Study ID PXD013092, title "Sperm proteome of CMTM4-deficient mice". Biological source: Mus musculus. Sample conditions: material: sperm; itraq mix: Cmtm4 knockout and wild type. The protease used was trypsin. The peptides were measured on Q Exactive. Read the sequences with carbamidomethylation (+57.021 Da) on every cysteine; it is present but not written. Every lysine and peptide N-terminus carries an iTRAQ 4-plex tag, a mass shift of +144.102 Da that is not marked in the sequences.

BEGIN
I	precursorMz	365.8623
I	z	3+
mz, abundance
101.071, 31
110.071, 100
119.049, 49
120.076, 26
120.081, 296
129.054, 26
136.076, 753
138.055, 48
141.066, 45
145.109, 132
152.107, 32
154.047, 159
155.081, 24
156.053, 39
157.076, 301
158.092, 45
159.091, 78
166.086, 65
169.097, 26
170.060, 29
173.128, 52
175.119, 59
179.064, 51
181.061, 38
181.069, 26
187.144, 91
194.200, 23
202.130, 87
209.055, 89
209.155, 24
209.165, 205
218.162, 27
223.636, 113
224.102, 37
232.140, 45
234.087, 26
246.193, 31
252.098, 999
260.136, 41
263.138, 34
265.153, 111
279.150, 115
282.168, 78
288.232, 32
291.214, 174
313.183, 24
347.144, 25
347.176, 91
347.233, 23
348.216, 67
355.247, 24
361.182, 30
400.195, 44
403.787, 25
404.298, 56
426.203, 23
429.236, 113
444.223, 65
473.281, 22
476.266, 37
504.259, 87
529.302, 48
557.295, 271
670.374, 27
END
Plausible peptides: {"HFQIYPF": "95%"}
Molecular formula: C53[13C]3H74N11[15N]O11
Explained intensity: 35%
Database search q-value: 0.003
Taxon: Mus musculus
Measured neutral mass: 1094.565 Da
Explained peaks:
101.071: imm Q
110.071: imm H
120.081: imm F
136.076: imm Y
145.109: tag ion
166.086: y1+
263.138: y2+
279.150: b3++
282.168: b1+
426.203: y3+
429.236: b2+
529.302: a3+
557.295: b3+
670.374: b4+